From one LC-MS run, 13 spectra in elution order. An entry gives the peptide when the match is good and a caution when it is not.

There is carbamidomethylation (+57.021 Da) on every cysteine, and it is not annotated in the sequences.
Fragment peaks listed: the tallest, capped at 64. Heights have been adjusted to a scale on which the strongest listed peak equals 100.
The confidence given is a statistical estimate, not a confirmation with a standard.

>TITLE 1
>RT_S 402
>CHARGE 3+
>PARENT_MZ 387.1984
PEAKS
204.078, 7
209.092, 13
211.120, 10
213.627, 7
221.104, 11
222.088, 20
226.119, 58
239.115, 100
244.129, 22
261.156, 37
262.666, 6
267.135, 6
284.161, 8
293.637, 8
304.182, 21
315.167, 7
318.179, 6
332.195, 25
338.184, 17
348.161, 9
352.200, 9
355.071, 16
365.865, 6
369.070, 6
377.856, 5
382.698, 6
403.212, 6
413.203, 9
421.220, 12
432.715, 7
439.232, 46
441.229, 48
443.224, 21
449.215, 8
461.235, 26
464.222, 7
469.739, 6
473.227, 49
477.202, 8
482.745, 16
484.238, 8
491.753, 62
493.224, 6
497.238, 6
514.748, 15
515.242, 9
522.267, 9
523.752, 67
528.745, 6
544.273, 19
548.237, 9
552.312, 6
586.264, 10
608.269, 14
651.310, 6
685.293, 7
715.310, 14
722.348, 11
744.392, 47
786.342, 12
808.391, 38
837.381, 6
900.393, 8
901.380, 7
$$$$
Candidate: LTHK[Lactyl]M[Oxidation]EANK
Estimated confidence: 90%
Calculated mass: 1158.5703 Da
Share of listed intensity explained: 55%
Fragment matches: 523.752 -> y8²⁺; 491.753 -> y8-CH4SO²⁺; 473.227 -> y7²⁺; 441.229 -> y7-CH4SO²⁺; 744.392 -> y6-CH4SO; 439.232 -> internal THK[Lactyl]; 808.391 -> y6; 261.156 -> y2; 461.235 -> y4; 332.195 -> y3; 244.129 -> y2-NH3; 443.224 -> y4-H2O; 544.273 -> y5-CH4SO; 514.748 -> y8-H2O²⁺; 608.269 -> y5; 421.220 -> internal THK[Lactyl]-H2O; 586.264 -> internal THK[Lactyl]M[Oxidation]; 515.242 -> y8-NH3²⁺; 548.237 -> internal K[Lactyl]M[Oxidation]EA; 352.200 -> b3; 477.202 -> internal K[Lactyl]M[Oxidation]E; 464.222 -> y7-H2O²⁺; 315.167 -> y3-NH3; 365.865 -> prec-CH4SO³⁺; 552.312 -> b4

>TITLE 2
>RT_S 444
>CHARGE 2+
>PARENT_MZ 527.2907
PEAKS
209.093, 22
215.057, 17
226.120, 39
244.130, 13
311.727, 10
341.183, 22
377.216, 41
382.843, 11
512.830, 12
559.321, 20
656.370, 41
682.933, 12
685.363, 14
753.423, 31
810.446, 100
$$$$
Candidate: DKGPPPK[Lactyl]SR
Estimated confidence: 85%
Calculated mass: 1052.5615 Da
Share of listed intensity explained: 70%
Fragment matches: 810.446 -> y7; 656.370 -> y5; 377.216 -> y6²⁺; 226.120 -> b2-H2O; 753.423 -> y6; 559.321 -> y4; 244.130 -> b2

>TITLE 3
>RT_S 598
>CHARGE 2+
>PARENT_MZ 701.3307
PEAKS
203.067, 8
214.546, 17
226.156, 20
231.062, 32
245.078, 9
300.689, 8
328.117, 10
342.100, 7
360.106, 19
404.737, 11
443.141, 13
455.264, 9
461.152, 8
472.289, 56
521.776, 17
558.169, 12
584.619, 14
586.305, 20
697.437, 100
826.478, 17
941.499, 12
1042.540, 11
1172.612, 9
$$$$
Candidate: DDETDEPKPK[Lactyl]R
Estimated confidence: 90%
Calculated mass: 1400.6420 Da
Share of listed intensity explained: 87%
Fragment matches: 697.437 -> y5; 472.289 -> y3; 231.062 -> b2; 586.305 -> y9²⁺; 226.156 -> internal PK; 360.106 -> b3; 521.776 -> y8²⁺; 826.478 -> y6; 443.141 -> b4-H2O; 941.499 -> y7; 558.169 -> b5-H2O; 404.737 -> y6-H2O²⁺; 1042.540 -> y8; 455.264 -> y3-NH3; 245.078 -> internal DE; 461.152 -> b4; 203.067 -> a2; 342.100 -> b3-H2O

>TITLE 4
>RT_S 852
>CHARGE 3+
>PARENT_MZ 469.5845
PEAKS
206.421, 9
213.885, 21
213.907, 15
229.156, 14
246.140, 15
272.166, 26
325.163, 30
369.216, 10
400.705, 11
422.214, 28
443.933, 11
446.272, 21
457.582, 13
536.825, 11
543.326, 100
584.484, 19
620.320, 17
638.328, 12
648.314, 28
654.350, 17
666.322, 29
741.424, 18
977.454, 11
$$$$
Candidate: EGRPPEPTPAK[Lactyl]R
Estimated confidence: 40%
Fragment matches: 543.326 -> y4; 325.163 -> b3-H2O; 666.322 -> b6; 648.314 -> b6-H2O; 422.214 -> b4-H2O; 272.166 -> y4²⁺; 446.272 -> y3; 741.424 -> y6; 638.328 -> a6; 369.216 -> internal PAK[Lactyl]

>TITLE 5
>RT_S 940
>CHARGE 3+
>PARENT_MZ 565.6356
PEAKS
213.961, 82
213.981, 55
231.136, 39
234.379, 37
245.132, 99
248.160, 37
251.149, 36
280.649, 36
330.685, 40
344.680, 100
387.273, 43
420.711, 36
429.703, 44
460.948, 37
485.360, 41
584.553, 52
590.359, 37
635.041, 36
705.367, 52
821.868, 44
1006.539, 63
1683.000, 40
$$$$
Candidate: HLTHAQSTLDAK[Lactyl]ATK isolated at M+1
Estimated confidence: 90%
Calculated mass: 1692.8795 Da
Share of listed intensity explained: 46%
Fragment matches: 344.680 -> b6²⁺; 245.132 -> b4²⁺; 1006.539 -> y9; 705.367 -> y6; 231.136 -> y2-NH3; 248.160 -> y2; 590.359 -> y5; 280.649 -> b5²⁺; 251.149 -> b2

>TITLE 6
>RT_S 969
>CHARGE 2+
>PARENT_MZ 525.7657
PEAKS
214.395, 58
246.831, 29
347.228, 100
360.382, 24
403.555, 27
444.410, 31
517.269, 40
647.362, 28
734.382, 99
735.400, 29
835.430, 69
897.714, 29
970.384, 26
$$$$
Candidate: GSATSNWK[Lactyl]K
Estimated confidence: 60%
Competing matches: GSATSNWKK[Lactyl] (prob. 10%)
Fragment matches, assuming the first: 347.228 -> y2; 734.382 -> y5; 835.430 -> y6; 647.362 -> y4

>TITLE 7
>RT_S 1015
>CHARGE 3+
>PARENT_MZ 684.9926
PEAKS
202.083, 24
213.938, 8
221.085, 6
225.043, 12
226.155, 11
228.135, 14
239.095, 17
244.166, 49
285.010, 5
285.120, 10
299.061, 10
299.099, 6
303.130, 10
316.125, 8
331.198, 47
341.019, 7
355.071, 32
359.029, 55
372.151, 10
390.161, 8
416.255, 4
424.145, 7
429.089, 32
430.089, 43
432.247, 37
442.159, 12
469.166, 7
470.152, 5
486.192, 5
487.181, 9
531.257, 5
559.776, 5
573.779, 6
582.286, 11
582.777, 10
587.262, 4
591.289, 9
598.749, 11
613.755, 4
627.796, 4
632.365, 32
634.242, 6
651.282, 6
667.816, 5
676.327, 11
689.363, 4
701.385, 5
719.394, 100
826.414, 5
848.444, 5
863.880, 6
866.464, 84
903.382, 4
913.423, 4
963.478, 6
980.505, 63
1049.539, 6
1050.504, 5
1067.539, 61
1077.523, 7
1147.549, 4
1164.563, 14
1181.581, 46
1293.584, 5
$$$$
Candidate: VQVVDEEGDQQHQEGK[Lactyl]R
Estimated confidence: 40%
Fragment matches: 228.135 -> b2; 863.880 -> y14²⁺; 826.414 -> y6; 689.363 -> y5; 627.796 -> y10²⁺; 913.423 -> y15²⁺

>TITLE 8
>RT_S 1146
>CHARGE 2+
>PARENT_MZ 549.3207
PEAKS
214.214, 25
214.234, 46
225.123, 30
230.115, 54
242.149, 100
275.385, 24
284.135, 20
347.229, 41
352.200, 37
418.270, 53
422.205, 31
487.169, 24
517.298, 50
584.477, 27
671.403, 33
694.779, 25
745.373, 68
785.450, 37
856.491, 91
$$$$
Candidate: LQANGPVAK[Lactyl]K
Estimated confidence: 75%
Competing matches: LQANGPVAKK[Lactyl] (prob. 15%)
Fragment matches, assuming the first: 242.149 -> b2; 856.491 -> y8; 418.270 -> y3; 347.229 -> y2; 785.450 -> y7; 671.403 -> y6; 225.123 -> b2-NH3

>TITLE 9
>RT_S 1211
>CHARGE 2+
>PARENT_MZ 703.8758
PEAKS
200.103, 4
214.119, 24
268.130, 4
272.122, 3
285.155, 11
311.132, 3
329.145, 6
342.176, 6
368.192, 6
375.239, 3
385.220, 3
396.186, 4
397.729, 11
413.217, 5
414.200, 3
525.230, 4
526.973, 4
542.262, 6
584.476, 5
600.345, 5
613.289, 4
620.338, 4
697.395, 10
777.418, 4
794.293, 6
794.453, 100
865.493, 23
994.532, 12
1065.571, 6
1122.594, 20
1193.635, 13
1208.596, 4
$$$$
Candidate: NVAGAEAPPPQK[Lactyl]R
Estimated confidence: 90%
Calculated mass: 1405.7314 Da
Share of listed intensity explained: 90%
Fragment matches: 794.453 -> y6; 214.119 -> b2; 865.493 -> y7; 1122.594 -> y10; 1193.635 -> y11; 994.532 -> y8; 285.155 -> b3; 397.729 -> y6²⁺; 697.395 -> y5; 542.262 -> b6; 329.145 -> internal AGAE; 342.176 -> b4; 1065.571 -> y9; 600.345 -> y4; 413.217 -> b5; 268.130 -> b3-NH3; 777.418 -> y6-NH3; 525.230 -> b6-NH3; 613.289 -> b7; 396.186 -> b5-NH3; 200.103 -> internal AGA; 620.338 -> internal PPPQK[Lactyl]; 385.220 -> a5; 375.239 -> y2

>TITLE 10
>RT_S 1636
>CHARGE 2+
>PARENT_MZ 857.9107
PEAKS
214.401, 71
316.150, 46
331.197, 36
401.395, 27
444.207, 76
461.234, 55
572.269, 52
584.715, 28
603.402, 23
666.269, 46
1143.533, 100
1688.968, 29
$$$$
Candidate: K[Lactyl]DQQPGPAGGGGDFPSK
Estimated confidence: 40%
Fragment matches: 1143.533 -> y13; 444.207 -> b3; 461.234 -> y4-NH3; 572.269 -> b4; 316.150 -> b2; 331.197 -> y3

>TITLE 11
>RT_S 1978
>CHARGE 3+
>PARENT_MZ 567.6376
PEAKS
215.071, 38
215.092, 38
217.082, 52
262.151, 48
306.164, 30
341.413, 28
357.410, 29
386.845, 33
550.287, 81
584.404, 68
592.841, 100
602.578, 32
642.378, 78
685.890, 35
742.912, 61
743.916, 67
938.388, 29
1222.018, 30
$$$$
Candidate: SENSVIK[Lactyl]AGVRPESR
Estimated confidence: 35%
Fragment matches: 592.841 -> y10²⁺; 642.378 -> y11²⁺; 742.912 -> y13²⁺; 217.082 -> b2; 262.151 -> y2; 685.890 -> y12²⁺

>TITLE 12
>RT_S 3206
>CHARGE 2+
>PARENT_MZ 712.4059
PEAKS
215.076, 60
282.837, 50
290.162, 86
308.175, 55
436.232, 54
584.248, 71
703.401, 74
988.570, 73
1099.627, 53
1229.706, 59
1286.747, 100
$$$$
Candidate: not identified

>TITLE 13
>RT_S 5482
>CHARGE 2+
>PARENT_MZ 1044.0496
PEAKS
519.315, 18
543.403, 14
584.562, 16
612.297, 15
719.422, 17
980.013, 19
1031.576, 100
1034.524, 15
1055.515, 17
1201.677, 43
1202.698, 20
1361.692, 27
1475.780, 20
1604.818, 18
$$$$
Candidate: AGPGSLELCGLPSQK[Lactyl]TASLK isolated at M+1
Estimated confidence: 40%
Fragment matches: 1031.576 -> y9; 1201.677 -> y11; 1361.692 -> y12; 519.315 -> y5; 719.422 -> y6; 1055.515 -> b11; 612.297 -> b7; 1034.524 -> prec-H2O²⁺

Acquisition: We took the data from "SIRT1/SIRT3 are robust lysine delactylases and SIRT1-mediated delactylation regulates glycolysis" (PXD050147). Organism of origin: Homo sapiens. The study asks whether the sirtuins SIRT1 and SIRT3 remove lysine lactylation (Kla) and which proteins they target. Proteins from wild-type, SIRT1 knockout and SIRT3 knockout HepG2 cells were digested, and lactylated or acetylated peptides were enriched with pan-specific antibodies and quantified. The sample: strain: HepG2; material: cells; health: hepatoblastoma; genotype: wild type; extract: lysine lactylation peptide enrichment (pan anti-Kla). For digestion, trypsin was used. Peptides were fragmented with HCD and the spectra were recorded on Q Exactive HF.